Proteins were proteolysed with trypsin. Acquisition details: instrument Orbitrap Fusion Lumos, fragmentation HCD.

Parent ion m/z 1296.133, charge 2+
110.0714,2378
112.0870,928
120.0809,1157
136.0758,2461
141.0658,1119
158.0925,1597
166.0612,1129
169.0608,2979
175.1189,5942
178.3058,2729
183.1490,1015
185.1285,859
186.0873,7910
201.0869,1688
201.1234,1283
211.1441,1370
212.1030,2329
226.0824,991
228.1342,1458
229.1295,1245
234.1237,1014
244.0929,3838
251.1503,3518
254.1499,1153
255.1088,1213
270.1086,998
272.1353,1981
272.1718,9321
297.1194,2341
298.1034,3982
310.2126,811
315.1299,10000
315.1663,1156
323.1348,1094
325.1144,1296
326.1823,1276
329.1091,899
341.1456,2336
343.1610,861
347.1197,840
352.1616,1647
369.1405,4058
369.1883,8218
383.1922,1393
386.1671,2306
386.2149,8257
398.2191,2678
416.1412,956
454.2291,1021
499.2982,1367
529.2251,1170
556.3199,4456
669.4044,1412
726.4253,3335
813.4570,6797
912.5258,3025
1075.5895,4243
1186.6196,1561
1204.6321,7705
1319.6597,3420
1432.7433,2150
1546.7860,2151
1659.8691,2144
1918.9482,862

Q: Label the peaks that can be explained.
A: 175.1189 -> y1; 386.2149 -> y3; 499.2982 -> y4; 556.3199 -> y5; 669.4044 -> y6; 726.4253 -> y7; 813.4570 -> y8; 912.5258 -> y9; 1075.5895 -> y10; 1204.6321 -> y11; 1319.6597 -> y12; 1432.7433 -> y13; 1546.7860 -> y14; 1659.8691 -> y15; 1918.9482 -> y18; 186.0873 -> b2; 315.1299 -> b3; 386.1671 -> b4; 272.1353 -> y2-NH3; 369.1883 -> y3-NH3; 1186.6196 -> y11-H2O; 169.0608 -> b2-NH3; 297.1194 -> b3-H2O; 298.1034 -> b3-NH3; 369.1405 -> b4-NH3; 158.0925 -> a2; 183.1490 -> int. LP-CO; 185.1285 -> int. AL; 201.0869 -> int. EA; 201.1234 -> int. LS; 211.1441 -> int. LP; 212.1030 -> int. PN; 226.0824 -> int. NE-H2O; 228.1342 -> int. LN; 244.0929 -> int. NE; 315.1663 -> int. SGLG; 343.1610 -> int. DLN; 347.1197 -> int. SGSD; 112.0870 -> Imm-R-NH3; 136.0758 -> Imm-Y

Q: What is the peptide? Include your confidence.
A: ANEALSSGSDLNLDEYVSGLGLPNR (confidence 99%)

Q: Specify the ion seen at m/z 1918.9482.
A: The m/z 1918.9482 peak is y18, meaning the last 18 residues (GSDLNLDEYVSGLGLPNR), charge 1+.

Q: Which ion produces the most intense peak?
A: m/z 315.1299 is identified as b3, representing the first 3 residues (ANE), charge 1+.

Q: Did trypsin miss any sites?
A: None present.